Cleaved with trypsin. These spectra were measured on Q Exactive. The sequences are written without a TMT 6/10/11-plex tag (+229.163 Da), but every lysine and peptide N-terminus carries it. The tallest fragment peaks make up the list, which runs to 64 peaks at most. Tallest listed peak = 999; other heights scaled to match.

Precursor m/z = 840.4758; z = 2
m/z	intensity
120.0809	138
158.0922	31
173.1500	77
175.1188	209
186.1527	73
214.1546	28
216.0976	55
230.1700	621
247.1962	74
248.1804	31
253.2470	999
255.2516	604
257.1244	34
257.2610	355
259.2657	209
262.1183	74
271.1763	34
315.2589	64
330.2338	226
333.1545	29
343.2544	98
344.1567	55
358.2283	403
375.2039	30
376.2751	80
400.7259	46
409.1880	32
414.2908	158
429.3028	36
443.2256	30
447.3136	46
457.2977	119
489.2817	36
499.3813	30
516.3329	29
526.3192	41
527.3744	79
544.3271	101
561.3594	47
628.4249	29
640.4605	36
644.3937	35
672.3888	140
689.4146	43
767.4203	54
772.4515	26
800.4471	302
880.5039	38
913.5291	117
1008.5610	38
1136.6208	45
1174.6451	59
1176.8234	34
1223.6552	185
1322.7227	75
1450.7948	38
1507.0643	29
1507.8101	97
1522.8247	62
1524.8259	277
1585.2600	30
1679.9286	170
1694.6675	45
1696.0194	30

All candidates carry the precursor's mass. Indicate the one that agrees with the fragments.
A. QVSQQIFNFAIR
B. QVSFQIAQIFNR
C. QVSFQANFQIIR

A, peptide QVSQQIFNFAIR. Series b and y, matched ions: 14 for A, 7 for B and 7 for C.

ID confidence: secure
What each peak is: 120.0809 [F immonium], 158.0922 [y1-NH3], 175.1188 [y1], 230.1700 [intact tag], 271.1763 [y2-NH3], 330.2338 [a1], 333.1545 [internal NFA], 344.1567 [internal SQQ], 358.2283 [b1], 375.2039 [internal IFN], 409.1880 [internal FNF], 429.3028 [a2], 443.2256 [internal VSQQ], 457.2977 [b2], 489.2817 [y4-NH3], 516.3329 [a3], 526.3192 [b3-H2O], 544.3271 [b3], 644.3937 [a4], 672.3888 [b4], 767.4203 [y6], 772.4515 [a5], 800.4471 [b5], 880.5039 [y7], 913.5291 [b6], 1008.5610 [y8], 1136.6208 [y9], 1174.6451 [b8], 1223.6552 [y10], 1322.7227 [y11]